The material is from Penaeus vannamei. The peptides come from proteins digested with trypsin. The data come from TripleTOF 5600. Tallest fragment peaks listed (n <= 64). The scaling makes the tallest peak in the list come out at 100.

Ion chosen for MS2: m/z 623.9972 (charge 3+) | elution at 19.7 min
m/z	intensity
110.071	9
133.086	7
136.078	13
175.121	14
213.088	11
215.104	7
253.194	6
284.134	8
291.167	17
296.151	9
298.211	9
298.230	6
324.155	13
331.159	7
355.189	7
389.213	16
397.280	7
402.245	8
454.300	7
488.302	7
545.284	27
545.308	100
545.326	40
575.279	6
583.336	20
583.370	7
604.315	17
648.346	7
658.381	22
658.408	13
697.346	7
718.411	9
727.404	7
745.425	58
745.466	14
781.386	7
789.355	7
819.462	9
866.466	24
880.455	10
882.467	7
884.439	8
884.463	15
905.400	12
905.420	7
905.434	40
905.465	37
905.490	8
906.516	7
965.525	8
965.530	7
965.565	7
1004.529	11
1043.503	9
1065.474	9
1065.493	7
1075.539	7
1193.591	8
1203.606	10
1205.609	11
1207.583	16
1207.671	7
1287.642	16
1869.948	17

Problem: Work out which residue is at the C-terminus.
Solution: Arginine (R).

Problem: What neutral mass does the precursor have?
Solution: It is 1868.970 Da, since (m/z − 1.00728) × 3 gives that value.

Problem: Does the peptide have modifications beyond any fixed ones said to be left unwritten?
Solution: Yes (carbamidomethylation on C11).

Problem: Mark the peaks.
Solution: {"y(1)": 175.121, "y(3)": 389.213, "y(5)": 545.308, "y(6)": 658.381, "y(7)": 745.425, "y(8)": 905.465, "y(9)": 1004.529, "y(10)": 1075.539, "y(12)": 1287.642, "b(3)": 298.211, "b(4)": 397.280, "b(5)": 454.300, "b(6)": 583.336, "b(9)": 866.466, "b(10)": 965.530, "y(7)-H2O": 727.404, "internal-PD": 213.088, "internal-VD": 215.104}

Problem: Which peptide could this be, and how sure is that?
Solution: LALVGEPDAVC(cam)SLGVVDR (confidence 0.99)